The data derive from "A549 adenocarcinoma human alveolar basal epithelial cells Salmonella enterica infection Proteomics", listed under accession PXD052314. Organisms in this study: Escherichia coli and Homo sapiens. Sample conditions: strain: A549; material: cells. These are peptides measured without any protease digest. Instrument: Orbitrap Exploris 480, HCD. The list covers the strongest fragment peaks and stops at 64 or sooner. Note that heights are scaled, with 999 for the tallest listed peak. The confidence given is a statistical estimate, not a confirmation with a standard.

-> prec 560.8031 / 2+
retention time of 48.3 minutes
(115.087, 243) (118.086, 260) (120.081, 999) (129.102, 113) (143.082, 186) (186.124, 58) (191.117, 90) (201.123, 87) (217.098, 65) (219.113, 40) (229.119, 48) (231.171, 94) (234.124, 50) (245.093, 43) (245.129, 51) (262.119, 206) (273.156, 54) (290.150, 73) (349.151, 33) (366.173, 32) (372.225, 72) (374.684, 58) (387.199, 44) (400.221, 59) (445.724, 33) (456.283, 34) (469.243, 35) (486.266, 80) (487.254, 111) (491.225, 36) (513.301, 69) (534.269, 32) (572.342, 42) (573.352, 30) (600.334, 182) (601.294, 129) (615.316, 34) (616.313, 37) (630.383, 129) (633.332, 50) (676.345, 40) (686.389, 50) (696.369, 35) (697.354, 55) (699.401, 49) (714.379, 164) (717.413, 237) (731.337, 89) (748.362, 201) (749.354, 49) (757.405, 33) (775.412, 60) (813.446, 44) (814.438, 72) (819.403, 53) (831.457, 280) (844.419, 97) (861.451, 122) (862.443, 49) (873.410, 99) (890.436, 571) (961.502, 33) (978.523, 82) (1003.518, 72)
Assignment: AAFNSGKVDIV (prob. 0.99)
Intensity explained: 69%; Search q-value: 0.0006; Species: Homo sapiens; Observed mass: 1119.592 Da
Fragment ions:
(115.087, 243)[a2] (118.086, 260)[y1] (120.081, 999)[immonium F] (129.102, 113)[none] (143.082, 186)[b2] (186.124, 58)[internal-GK] (191.117, 90)[internal-AF-CO] (201.123, 87)[internal-DI-CO] (217.098, 65)[none] (219.113, 40)[internal-AF] (229.119, 48)[internal-DI] (231.171, 94)[y2] (234.124, 50)[internal-FN-CO] (245.093, 43)[none] (245.129, 51)[none] (262.119, 206)[internal-FN] (273.156, 54)[internal-SGK] (290.150, 73)[b3] (349.151, 33)[internal-FNS] (366.173, 32)[none] (372.225, 72)[internal-SGKV] (374.684, 58)[none] (387.199, 44)[internal-NSGK] (400.221, 59)[internal-GKVD] (445.724, 33)[b9^2] (456.283, 34)[internal-KVDI] (469.243, 35)[none] (486.266, 80)[none] (487.254, 111)[none] (491.225, 36)[b5] (513.301, 69)[none] (534.269, 32)[none] (572.342, 42)[none] (573.352, 30)[none] (600.334, 182)[none] (601.294, 129)[none] (615.316, 34)[none] (616.313, 37)[none] (630.383, 129)[y6] (633.332, 50)[none] (676.345, 40)[b7] (686.389, 50)[none] (696.369, 35)[none] (697.354, 55)[none] (699.401, 49)[y7-H2O] (714.379, 164)[none] (717.413, 237)[y7] (731.337, 89)[none] (748.362, 201)[none] (749.354, 49)[none] (757.405, 33)[b8-H2O] (775.412, 60)[b8] (813.446, 44)[y8-H2O] (814.438, 72)[y8-NH3] (819.403, 53)[none] (831.457, 280)[y8] (844.419, 97)[none] (861.451, 122)[none] (862.443, 49)[a9] (873.410, 99)[b9-NH3] (890.436, 571)[b9] (961.502, 33)[y9-NH3] (978.523, 82)[y9] (1003.518, 72)[b10]